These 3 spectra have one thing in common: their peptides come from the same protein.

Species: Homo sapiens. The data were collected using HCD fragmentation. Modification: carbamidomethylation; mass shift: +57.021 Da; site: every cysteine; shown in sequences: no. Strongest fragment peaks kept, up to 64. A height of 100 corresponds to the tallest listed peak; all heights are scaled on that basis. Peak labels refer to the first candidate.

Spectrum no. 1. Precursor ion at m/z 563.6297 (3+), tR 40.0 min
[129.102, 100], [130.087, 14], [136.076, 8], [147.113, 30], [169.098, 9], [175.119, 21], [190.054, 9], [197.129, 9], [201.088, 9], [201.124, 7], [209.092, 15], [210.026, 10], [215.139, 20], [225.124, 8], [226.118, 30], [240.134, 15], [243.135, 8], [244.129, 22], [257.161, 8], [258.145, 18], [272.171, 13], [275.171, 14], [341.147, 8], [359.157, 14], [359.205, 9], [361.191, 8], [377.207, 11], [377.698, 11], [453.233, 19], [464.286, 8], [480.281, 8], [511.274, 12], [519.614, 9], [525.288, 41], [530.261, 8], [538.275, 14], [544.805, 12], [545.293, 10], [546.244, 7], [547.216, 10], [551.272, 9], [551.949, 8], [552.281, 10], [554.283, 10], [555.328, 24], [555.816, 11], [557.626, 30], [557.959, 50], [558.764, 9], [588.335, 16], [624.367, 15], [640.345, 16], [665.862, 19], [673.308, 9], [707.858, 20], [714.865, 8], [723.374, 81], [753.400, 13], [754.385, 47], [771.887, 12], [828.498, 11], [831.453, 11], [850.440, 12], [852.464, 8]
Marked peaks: 147.113 = y1 | 275.171 = y2 | 588.335 = y5 | 831.453 = y7 | 480.281 = y8^2+ | 544.805 = y9^2+ | 665.862 = y11^2+ | 723.374 = y12^2+ | 525.288 = y13^3+ | 244.129 = b2 | 359.157 = b3 | 551.272 = b9^2+ | 707.858 = b12^2+ | 771.887 = b13^2+ | 129.102 = y1-H2O | 130.087 = y1-NH3 | 257.161 = y2-H2O | 258.145 = y2-NH3 | 714.865 = y12-NH3^2+ | 226.118 = b2-H2O | 341.147 = b3-H2O | 557.626 = precursor-H2O^3+ | 557.959 = precursor-NH3^3+
Candidate peptides:
  DKDLEEKDKALEQK (confidence 99%)

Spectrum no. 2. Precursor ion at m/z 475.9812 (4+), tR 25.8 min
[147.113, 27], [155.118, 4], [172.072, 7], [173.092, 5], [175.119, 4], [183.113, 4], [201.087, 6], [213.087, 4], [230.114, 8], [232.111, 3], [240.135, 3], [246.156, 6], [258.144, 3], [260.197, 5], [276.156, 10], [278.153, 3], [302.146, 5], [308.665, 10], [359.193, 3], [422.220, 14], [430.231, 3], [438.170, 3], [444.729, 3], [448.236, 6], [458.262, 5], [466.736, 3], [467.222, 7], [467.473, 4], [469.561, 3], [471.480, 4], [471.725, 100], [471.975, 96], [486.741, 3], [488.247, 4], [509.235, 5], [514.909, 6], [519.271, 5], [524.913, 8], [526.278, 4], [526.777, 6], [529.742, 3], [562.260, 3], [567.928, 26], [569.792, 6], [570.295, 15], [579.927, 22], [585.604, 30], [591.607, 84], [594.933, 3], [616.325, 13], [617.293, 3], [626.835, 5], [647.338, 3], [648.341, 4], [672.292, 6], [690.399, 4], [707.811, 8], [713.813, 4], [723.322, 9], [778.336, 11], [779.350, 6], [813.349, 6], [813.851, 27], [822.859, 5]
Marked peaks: 147.113 = y1 | 359.193 = y3 | 430.231 = y4 | 422.220 = y8^2+ | 486.741 = y9^2+ | 524.913 = y14^3+ | 567.928 = y15^3+ | 591.607 = y16^3+ | 529.742 = b9^2+ | 514.909 = b14^3+ | 585.604 = b16^3+ | 183.113 = b2-NH3 | 471.480 = precursor-H2O^4+ | 471.725 = precursor-NH3^4+ | 173.092 = int(AE-CO) | 201.087 = int(AE) | 213.087 = int(PD) | 471.975 = precursor-NH3^4+ isotope
Candidate peptides:
  KAEGEREEEGRAEAPDK (confidence 98%)

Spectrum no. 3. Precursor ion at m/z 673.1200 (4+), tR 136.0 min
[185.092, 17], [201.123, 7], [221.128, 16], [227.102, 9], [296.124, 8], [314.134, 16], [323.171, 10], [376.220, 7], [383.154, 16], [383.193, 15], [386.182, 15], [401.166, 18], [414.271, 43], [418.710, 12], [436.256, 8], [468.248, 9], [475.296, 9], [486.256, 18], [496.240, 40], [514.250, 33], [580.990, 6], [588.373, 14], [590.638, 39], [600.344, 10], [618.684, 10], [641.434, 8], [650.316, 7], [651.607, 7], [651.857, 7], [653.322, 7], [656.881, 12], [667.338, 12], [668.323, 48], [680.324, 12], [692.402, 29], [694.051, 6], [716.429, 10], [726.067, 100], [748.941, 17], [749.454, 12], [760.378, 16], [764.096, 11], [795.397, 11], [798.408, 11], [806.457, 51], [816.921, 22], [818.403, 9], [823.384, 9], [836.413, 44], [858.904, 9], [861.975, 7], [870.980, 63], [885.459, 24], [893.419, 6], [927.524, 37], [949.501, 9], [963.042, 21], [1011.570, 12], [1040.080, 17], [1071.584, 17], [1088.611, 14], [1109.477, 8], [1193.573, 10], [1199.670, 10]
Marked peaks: 414.271 = y4 | 641.434 = y6 | 1071.584 = y9 | 1199.670 = y10 | 600.344 = y10^2+ | 656.881 = y11^2+ | 692.402 = y12^2+ | 748.941 = y13^2+ | 806.457 = y14^2+ | 870.980 = y15^2+ | 580.990 = y15^3+ | 927.524 = y16^2+ | 618.684 = y16^3+ | 963.042 = y17^2+ | 1011.570 = y18^2+ | 1040.080 = y19^2+ | 1088.611 = y20^2+ | 726.067 = y20^3+ | 185.092 = b2 | 314.134 = b3 | 401.166 = b4 | 514.250 = b5 | 668.323 = b7 | 836.413 = b9 | 949.501 = b10 | 1193.573 = b12 | 861.975 = y15-H2O^2+ | 296.124 = b3-H2O | 383.154 = b4-H2O | 496.240 = b5-H2O | 650.316 = b7-H2O | 818.403 = b9-H2O | 486.256 = a5 | 201.123 = int(SL) | 227.102 = int(PE) | 323.171 = int(PGPA) | 436.256 = int(PGPAL)
Candidate peptides:
  SPESLPGPALEDIAIKWEDKVPGLK (confidence 95%)

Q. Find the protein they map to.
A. Microtubule-associated protein 1A (MAP1A, P78559).